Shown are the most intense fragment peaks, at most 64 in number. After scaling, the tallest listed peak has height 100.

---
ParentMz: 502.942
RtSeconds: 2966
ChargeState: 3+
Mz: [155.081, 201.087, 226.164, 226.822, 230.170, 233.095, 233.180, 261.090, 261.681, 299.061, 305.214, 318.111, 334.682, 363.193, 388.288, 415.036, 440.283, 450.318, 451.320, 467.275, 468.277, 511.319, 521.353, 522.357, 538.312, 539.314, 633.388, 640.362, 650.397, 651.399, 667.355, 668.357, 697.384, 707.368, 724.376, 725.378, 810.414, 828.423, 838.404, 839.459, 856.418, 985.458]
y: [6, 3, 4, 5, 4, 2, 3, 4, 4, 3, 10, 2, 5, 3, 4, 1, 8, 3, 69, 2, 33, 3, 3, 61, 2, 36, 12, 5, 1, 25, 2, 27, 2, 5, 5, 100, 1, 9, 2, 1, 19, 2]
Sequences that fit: {"(tmtpro)-YAEGMEAK(tmtpro)": "99%"}
Modifications: a TMTpro tag on the N-terminus and a TMTpro tag on K8
Formula: C54[13C]14H109N11[15N]4O20S
Theoretical neutral mass: 1505.8045 Da
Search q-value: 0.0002
Precursor neutral mass: 1505.804 Da
Order not shown by the fragments: none
Matched peaks:
725.378,b4
451.320,y1
522.357,y2
539.314,b2
468.277,b1
668.357,b3
651.399,y3
856.418,b5
633.388,y3-H2O
305.214,intact tag
828.423,a5
440.283,a1
707.368,b4-H2O
640.362,a3
226.164,y1++
261.090,int. ME
261.681,y2++
511.319,a2
201.087,int. AE
233.095,int. ME-CO
985.458,b6
697.384,a4
838.404,b5-H2O
318.111,int. EGM
839.459,y5

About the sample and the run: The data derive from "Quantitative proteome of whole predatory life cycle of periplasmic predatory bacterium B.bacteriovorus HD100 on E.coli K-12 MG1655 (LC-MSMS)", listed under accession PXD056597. The sample was taken from Bdellovibrio bacteriovorus HD100. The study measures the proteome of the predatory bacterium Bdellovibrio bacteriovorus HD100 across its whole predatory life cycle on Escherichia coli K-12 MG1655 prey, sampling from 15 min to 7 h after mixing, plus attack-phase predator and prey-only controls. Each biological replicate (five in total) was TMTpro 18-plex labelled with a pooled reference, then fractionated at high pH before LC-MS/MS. Sample details: strain: HD100 and K-12 MG1655; material: cell pellet; genotype: wild type; medium: Ca/HEPES buffer. The protease used was trypsin. Tandem mass spectra were obtained on Orbitrap Fusion Lumos.